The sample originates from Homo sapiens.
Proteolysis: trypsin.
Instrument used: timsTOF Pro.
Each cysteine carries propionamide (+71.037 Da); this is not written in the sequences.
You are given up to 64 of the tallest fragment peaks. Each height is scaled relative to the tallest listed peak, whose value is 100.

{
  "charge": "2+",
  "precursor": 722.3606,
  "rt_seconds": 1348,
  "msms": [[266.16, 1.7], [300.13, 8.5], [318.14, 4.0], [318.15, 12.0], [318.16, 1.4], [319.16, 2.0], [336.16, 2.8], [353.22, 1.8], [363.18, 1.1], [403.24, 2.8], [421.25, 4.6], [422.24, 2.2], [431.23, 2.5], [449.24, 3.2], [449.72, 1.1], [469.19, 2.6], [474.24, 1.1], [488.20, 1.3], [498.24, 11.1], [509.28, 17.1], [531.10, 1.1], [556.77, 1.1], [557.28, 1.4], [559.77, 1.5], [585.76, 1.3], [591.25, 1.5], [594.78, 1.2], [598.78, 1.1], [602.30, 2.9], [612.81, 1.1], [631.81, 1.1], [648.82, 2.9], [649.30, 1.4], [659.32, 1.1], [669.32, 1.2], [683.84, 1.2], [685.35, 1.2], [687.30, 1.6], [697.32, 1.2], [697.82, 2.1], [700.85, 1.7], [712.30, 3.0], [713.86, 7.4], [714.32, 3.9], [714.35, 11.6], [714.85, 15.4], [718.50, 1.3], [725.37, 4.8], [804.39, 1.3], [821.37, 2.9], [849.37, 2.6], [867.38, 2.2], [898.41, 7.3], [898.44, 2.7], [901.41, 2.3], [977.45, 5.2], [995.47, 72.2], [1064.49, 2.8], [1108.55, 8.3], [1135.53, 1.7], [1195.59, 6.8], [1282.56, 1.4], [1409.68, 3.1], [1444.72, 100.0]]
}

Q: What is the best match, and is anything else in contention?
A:
1. FTSIPCSQPQHK (0.99)

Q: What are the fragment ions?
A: 995.47: y8+, 509.28: y4+, 318.15: b3-H2O+, 498.24: y8++, 1108.55: y9+, 898.41: y7+, 1195.59: y10+, 977.45: y8-H2O+, 449.24: b4+, 648.82: y11++, 336.16: b3+, 431.23: b4-H2O+, 266.16: y2-H2O+, 649.30: b11++, 363.18: PQH internal, 449.72: y7++

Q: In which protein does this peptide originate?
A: Rho GTPase-activating protein 35 (ARHGAP35, Q9NRY4), residues 919 to 930.

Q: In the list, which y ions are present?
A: y4, y7, y8, y9, y10 and y11.

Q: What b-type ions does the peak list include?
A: b3, b4 and b11.

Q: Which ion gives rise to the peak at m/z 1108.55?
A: The peak at m/z 1108.55 is y9+: the last 9 residues (IPCSQPQHK), charge 1+.